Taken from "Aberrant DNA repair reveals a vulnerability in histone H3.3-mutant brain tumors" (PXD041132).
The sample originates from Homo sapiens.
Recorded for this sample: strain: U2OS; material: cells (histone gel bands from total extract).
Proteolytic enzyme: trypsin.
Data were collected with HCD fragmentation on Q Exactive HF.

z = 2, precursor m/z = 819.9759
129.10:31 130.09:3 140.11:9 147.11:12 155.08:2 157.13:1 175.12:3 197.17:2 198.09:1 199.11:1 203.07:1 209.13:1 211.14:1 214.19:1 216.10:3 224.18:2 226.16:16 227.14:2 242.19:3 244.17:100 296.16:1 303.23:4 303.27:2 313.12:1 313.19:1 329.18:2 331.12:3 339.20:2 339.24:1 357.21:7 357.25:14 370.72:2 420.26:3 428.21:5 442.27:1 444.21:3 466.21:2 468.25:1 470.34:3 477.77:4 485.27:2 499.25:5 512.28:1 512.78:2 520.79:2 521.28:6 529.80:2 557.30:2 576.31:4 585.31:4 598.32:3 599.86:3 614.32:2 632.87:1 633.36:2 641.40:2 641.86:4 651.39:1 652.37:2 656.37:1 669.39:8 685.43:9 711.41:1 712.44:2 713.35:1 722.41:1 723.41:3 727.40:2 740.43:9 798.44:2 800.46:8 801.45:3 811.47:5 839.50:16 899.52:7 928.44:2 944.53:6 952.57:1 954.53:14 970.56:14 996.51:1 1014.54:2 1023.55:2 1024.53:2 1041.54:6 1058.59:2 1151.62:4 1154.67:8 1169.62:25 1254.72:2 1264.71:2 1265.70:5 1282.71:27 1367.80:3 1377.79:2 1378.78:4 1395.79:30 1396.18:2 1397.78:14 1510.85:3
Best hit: KIDQK[Propionyl]AVDSQILPK
Probability correct: 0.90
Mods: propionylation on K5
Calculated monoisotopic mass: 1637.9352 Da
Precursor mass error: +1.2 ppm
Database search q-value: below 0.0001
Protein: Large ribosomal subunit protein eL6 (RPL6, Q02878)
Neutral mass: 1637.937 Da
Order not shown by the fragments: none
Peaks accounted for:
129.10 y1-H2O
130.09 y1-NH3
147.11 y1
198.09 internal SQ-H2O
203.07 internal DS
211.14 internal LP
214.19 a2
216.10 internal SQ
224.18 b2-H2O
226.16 y2-H2O
227.14 y2-NH3
242.19 b2
244.17 y2
313.12 internal DSQ-H2O
313.19 internal QK[Propionyl]
329.18 internal SQI
331.12 internal DSQ
339.20 b3-H2O
339.24 y3-H2O
357.21 b3
357.25 y3
420.26 b7 2+
428.21 internal DQK[Propionyl]
442.27 internal SQIL
444.21 internal DSQI
468.25 b4-NH3
470.34 y4
477.77 b8 2+
485.27 b4
499.25 internal DQK[Propionyl]A
512.28 b9-H2O 2+
512.78 b9-H2O 2+ isotope
521.28 b9 2+
576.31 b10-H2O 2+
585.31 b10 2+
632.87 y11-H2O 2+
633.36 y11-NH3 2+
641.40 a5
641.86 b11 2+
651.39 b5-H2O
652.37 b5-NH3
669.39 b5
685.43 y6
712.44 a6
722.41 b6-H2O
723.41 b6-NH3
740.43 b6
800.46 y7
811.47 parent-NH3 2+
839.50 b7
899.52 y8
954.53 b8
970.56 y9
1023.55 b9-H2O
1024.53 b9-NH3
1151.62 b10-H2O
1169.62 b10
1254.72 a11
1264.71 b11-H2O
1265.70 y11-NH3
1282.71 b11
1367.80 a12
1377.79 b12-H2O
1378.78 b12-NH3
1395.79 b12
1397.78 y12
1510.85 y13